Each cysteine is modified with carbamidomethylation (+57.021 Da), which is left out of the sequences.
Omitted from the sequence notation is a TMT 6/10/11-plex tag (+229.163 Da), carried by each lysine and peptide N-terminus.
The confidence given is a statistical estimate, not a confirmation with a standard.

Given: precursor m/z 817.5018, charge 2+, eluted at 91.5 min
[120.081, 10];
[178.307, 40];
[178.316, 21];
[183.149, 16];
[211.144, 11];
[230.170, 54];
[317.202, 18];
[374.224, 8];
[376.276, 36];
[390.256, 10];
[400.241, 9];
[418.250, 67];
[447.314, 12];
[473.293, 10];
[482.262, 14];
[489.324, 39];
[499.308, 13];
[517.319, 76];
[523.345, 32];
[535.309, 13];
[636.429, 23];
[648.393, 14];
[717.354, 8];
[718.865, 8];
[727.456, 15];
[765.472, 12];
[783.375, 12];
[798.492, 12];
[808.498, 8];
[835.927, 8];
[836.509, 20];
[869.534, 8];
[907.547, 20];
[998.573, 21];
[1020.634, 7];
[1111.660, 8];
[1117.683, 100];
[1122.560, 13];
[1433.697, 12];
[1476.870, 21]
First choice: STVPIAAEIFK
Assignment confidence: 99%
Could also be: -
Mods: only the fixed ones; Theoretical neutral mass: 1632.9856 Da; Backbone bonds with an ion: 10 of 10; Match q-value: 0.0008; Precursor neutral mass: 1632.989 Da; Order not fixed by the main ion series: none
Assignments:
- y1+, 376.276
- y2+, 523.345
- y3+, 636.429
- y4+, 765.472
- y5+, 836.509
- y6+, 907.547
- y7+, 1020.634
- y8+, 1117.683
- b1+, 317.202
- b2+, 418.250
- b3+, 517.319
- b5+, 727.456
- b6+, 798.492
- b7+, 869.534
- b8+, 998.573
- b9+, 1111.660
- b2-H2O+, 400.241
- b3-H2O+, 499.308
- a2+, 390.256
- a3+, 489.324
- precursor-H2O++, 808.498
- internal PI-CO, 183.149
- internal PI, 211.144
- internal PIAAE, 482.262
- Imm-F, 120.081
- cleaved tag, 230.170

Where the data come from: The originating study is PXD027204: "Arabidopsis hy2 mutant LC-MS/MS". The specimen is from Arabidopsis thaliana. Sample details: strain: Col-4; material: seedlings; genotype: wild type; medium: half-strength Murashige and Skoog, 1% sucrose, agar; fraction: 5. Cleavage enzyme: trypsin. Fragmentation by HCD; spectra measured on Orbitrap Fusion Lumos.